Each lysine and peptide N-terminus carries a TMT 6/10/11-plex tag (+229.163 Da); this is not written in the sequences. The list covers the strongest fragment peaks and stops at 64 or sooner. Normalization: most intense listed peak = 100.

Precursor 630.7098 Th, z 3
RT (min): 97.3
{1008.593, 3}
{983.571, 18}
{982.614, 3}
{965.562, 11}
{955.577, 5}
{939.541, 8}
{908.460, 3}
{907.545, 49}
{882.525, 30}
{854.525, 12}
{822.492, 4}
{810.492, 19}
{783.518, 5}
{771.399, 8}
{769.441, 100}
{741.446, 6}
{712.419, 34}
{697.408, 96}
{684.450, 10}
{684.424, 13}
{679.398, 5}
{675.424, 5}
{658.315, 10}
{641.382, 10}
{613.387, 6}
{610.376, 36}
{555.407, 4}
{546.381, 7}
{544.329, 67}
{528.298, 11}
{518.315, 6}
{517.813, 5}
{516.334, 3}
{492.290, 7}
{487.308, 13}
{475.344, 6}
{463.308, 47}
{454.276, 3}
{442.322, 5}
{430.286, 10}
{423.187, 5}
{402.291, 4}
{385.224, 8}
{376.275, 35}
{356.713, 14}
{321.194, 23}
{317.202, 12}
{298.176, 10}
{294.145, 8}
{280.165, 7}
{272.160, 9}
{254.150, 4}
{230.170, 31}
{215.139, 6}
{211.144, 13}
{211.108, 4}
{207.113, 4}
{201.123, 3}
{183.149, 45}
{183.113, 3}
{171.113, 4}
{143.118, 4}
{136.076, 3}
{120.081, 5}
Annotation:
120.081: Imm-F
143.118: LG-CO internal
171.113: LG internal
183.113: IS-H2O internal
183.149: PI-CO internal
201.123: IS internal
211.144: PI internal
215.139: LT internal
230.170: intact tag
254.150: GLT-H2O internal
272.160: GLT internal
280.165: PIS-H2O internal
298.176: PIS internal
317.202: b1
376.275: y1
402.291: a2
430.286: b2
454.276: y6^2
463.308: y2
487.308: b3
516.334: a4
544.329: b4
610.376: y3
613.387: a5
641.382: b5
679.398: y4-H2O
684.424: a6
697.408: y4
712.419: b6
741.446: a7
769.441: b7
810.492: y5
854.525: a8
882.525: b8
907.545: y6
955.577: a9
965.562: b9-H2O
983.571: b9
1008.593: y7
Candidate: SLGGPAGLTPISFSK
Estimated confidence: high
Monoisotopic mass: 1889.1028 Da
Bonds covered: 14 of 14
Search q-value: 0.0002
Observed mass: 1889.108 Da
Stretches of unproven order: none

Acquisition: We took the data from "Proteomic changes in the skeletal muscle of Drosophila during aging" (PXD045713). This sample is of Drosophila melanogaster origin. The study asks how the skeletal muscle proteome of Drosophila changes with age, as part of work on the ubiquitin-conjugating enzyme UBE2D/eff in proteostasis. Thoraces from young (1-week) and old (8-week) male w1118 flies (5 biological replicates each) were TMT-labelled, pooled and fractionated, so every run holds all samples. Sample details: run type: fraction series; strain: w1118; material: thorax (skeletal muscle), male; mixed conditions: age 1 week and 8 weeks; fraction: 11. Proteolysis: trypsin. How were the spectra acquired? On Orbitrap Fusion, using HCD.